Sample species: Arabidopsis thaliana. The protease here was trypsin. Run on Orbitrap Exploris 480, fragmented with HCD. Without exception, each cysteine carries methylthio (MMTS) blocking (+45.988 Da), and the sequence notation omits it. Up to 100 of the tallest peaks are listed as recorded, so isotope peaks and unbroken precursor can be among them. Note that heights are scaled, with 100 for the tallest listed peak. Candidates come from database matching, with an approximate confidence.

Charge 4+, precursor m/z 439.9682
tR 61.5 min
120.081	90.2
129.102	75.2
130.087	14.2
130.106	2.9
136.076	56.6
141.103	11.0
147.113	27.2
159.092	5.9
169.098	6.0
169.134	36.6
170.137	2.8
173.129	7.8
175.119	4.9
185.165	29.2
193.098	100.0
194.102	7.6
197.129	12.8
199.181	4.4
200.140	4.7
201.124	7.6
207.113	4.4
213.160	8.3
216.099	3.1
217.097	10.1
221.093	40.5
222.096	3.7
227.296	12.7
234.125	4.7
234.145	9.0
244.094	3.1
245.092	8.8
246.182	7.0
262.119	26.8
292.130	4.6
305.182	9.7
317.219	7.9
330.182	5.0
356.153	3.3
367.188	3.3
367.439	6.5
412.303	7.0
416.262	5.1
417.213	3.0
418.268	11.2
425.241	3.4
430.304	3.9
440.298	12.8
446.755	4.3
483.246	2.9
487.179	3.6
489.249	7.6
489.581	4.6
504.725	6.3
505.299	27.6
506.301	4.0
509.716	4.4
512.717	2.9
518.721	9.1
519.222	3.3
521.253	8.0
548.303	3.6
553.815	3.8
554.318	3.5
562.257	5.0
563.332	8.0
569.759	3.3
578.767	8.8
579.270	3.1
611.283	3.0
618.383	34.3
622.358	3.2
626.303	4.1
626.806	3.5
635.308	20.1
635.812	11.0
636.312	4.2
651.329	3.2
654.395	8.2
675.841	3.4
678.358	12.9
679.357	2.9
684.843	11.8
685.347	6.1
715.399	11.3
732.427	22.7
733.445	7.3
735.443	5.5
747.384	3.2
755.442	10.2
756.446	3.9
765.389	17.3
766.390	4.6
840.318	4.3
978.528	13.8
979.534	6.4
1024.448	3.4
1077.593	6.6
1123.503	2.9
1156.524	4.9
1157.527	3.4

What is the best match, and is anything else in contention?
#1 GYAPVLDCHTSHIAVK (99%)

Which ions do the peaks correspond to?
147.113 y1, 246.182 y2, 317.219 y3, 430.304 y4, 654.395 y6, 755.442 y7, 446.755 y8^2, 521.253 y9^2, 1156.524 y10, 578.767 y10^2, 635.308 y11^2, 684.843 y12^2, 489.249 y13^3, 367.188 y13^4, 221.093 b2, 292.130 b3, 129.102 y1-H2O, 130.087 y1-NH3, 569.759 y10-H2O^2, 626.303 y11-H2O^2, 675.841 y12-H2O^2, 193.098 a2, 425.241 int(PVLD), 136.076 imm(Y), 130.106 y1-H2O+i, 194.102 a2+i, 222.096 b2+i, 489.581 y13^3+i, 579.270 y10^2+i, 626.806 y11-H2O^2+i, 635.812 y11^2+i, 636.312 y11^2+2i, 685.347 y12^2+i, 756.446 y7+i, 1157.527 y10+i